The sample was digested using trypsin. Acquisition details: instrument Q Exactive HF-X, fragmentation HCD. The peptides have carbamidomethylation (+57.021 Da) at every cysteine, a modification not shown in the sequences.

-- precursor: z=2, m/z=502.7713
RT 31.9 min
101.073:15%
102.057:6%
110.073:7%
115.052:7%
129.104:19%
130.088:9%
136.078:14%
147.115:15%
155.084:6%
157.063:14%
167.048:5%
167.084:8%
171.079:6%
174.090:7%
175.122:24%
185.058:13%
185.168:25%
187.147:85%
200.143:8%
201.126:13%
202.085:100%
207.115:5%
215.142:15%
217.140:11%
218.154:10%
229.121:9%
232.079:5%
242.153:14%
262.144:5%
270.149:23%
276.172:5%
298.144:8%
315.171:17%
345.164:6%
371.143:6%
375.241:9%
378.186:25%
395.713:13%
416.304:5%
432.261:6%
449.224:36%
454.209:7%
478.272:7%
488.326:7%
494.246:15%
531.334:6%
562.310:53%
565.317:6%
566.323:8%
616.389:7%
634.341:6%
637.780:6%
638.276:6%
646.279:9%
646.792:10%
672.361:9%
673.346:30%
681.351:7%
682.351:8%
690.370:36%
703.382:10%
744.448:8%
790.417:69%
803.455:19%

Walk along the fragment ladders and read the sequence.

The 2+ precursor ion, m/z 502.7713, has neutral mass 1003.528 Da.

Beginning at water plus a proton (19.018), read the y ions from the C-terminus:
y1 147.115: +128.097 = K
y2 218.154: +71.039 = A
y3 378.186: +160.032 = C(+57.02)
y4 449.224: +71.038 = A
y5 562.310: +113.086 = L/I
y6 690.370: +128.060 = Q
y7 803.455: +113.085 = L/I
Difference between MH+ and the last y ion: 201.08 = a mass that would fit N + S

Series: b; read from: N-terminus; start: a proton (1.007):
b2 202.085: +201.078 = a mass that would fit N + S
b3 315.171: +113.086 = L/I

These steps get as far as <gap 201.078>LQLACAK, leaving the gaps open. L stands for leucine or isoleucine, which have the same mass.

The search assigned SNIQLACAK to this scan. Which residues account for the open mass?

SN weighs 201.075, for the gap of 201.078.
Calculated mass 1003.512 Da; observed 1003.528 Da.

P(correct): 0.99
Peak annotations:
y1	147.115
y2	218.154
y3	378.186
y4	449.224
y5	562.310
y6	690.370
y7	803.455
b2	202.085
b3	315.171
y1-H2O	129.104
y1-NH3	130.088
y2-H2O	200.143
y2-NH3	201.126
y6-NH3	673.346
b2-NH3	185.058
b3-NH3	298.144
a2	174.090
internal AC	232.079
internal IQ	242.153
internal LAC	345.164
immonium Q	101.073